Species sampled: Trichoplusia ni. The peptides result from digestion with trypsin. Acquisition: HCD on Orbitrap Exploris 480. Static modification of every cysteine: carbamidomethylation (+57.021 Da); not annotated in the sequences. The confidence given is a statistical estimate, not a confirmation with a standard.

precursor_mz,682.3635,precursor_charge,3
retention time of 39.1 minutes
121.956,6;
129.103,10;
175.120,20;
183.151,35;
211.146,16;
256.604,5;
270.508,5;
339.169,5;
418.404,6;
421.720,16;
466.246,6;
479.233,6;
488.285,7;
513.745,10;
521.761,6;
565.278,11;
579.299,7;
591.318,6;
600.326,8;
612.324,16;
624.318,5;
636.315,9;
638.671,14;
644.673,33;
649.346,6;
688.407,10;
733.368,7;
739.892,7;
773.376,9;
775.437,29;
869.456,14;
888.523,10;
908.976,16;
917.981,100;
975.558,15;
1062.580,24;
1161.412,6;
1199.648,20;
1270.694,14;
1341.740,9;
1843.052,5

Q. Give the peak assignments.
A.
175.120 y1
183.151 a2
211.146 b2
488.285 y4
565.278 int PGTTHA
579.299 b12^2
591.318 y11-H2O^2
600.326 y11^2
612.324 y18^3
644.673 y19^3
688.407 y6
739.892 y14^2
775.437 y7
869.456 y17^2
888.523 y8
908.976 y18-H2O^2
917.981 y18^2
975.558 y9
1062.580 y10
1199.648 y11
1270.694 y12
1341.740 y13

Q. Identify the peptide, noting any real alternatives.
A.
1. LPPGTTHAAHSSISSLLAER, high, 99%